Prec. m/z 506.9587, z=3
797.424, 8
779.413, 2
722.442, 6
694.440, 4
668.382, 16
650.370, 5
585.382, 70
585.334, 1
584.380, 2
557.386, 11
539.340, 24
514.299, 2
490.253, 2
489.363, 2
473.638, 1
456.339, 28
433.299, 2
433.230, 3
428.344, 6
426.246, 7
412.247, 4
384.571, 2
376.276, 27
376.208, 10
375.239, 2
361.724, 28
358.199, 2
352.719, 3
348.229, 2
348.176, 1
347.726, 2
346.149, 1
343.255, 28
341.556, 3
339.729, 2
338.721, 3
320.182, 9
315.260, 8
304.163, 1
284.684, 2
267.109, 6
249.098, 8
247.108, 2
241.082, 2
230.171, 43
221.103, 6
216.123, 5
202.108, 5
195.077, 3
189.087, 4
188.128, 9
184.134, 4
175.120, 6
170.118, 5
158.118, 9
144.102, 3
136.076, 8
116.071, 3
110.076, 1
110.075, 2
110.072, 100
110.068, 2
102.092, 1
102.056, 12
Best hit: (tmt)-LIEHQ(deam)EYK(tmt)
Reliability: confident
Chemical formula: C64[13C]8H113N13[15N]2O20
Calculated mass: 1517.8495 Da
Explained intensity: 77%
Bond coverage: 7 of 7
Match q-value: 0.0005
Species: Mus musculus
Measured neutral mass: 1517.854 Da
Order taken from the database: none
Ions assigned: 102.06 (E immonium) | 110.07 (H immonium) | 136.08 (Y immonium) | 230.17 (intact tag) | 249.10 (internal EH-H2O) | 267.11 (internal EH) | 315.26 (a_1) | 343.26 (b_1) | 352.72 (b_4-H2O^2+) | 361.72 (b_4^2+) | 376.28 (y_1) | 426.25 (b_5^2+) | 428.34 (a_2) | 456.34 (b_2) | 539.34 (y_2) | 557.39 (a_3) | 585.38 (b_3) | 650.37 (y_3-H2O) | 668.38 (y_3) | 722.44 (b_4) | 779.41 (y_4-H2O) | 797.42 (y_4)

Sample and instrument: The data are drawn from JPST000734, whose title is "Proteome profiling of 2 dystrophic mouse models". Source species: Mus musculus. Recorded for this sample: strain: C57BL/6 background; material: tibialis anterior muscle; health: mixed: healthy and Duchenne muscular dystrophy models; time: 80 weeks of age; multiplexed genotypes: wild type, mdx, mdx52 (3 mice each); fraction: IEF fraction 70. enzyme=trypsin. Spectra from Q Exactive, fragmentation method HCD.